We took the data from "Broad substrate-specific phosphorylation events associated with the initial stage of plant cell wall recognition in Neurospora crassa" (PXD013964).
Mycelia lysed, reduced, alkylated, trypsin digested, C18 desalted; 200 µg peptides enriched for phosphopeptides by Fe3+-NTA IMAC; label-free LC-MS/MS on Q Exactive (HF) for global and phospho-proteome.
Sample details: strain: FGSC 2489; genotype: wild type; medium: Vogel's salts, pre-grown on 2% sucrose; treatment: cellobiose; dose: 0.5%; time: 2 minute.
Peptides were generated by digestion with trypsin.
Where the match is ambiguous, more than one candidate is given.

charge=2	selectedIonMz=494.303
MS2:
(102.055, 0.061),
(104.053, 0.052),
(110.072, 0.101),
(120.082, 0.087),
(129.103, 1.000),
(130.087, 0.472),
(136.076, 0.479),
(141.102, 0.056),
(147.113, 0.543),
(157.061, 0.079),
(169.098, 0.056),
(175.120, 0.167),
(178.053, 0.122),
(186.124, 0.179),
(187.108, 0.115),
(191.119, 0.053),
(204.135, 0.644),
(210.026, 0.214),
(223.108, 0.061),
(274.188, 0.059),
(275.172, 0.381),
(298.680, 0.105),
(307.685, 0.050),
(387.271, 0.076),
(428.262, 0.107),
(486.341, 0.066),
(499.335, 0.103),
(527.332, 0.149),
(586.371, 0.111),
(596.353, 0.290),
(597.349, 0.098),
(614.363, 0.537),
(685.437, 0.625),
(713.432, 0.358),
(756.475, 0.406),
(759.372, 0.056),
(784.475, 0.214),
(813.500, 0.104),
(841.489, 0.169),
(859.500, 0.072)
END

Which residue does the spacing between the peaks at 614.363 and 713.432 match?
Observed 99.069, residue mass 99.068, matched to valine (V).

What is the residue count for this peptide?
Its length is 10 residues.

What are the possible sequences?
- RGTLVSVAGK (near certain)

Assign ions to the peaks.
y1 (147.113), y2 (204.135), y3 (275.172), b4 (428.262), b5 (527.332), b6 (614.363), b6^2 (307.685), b7 (713.432), b8 (784.475), b9 (841.489), y1-H2O (129.103), y1-NH3 (130.087), y2-H2O (186.124), y2-NH3 (187.108), b6-H2O (596.353), b6-H2O^2 (298.680), a5 (499.335), a6 (586.371), a7 (685.437), a8 (756.475), a9 (813.500)

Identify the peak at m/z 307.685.
mz=307.685; ion=b6^2; description=the first 6 residues (RGTLVS), charge 2+

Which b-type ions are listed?
b4, b5, b6, b7, b8 and b9.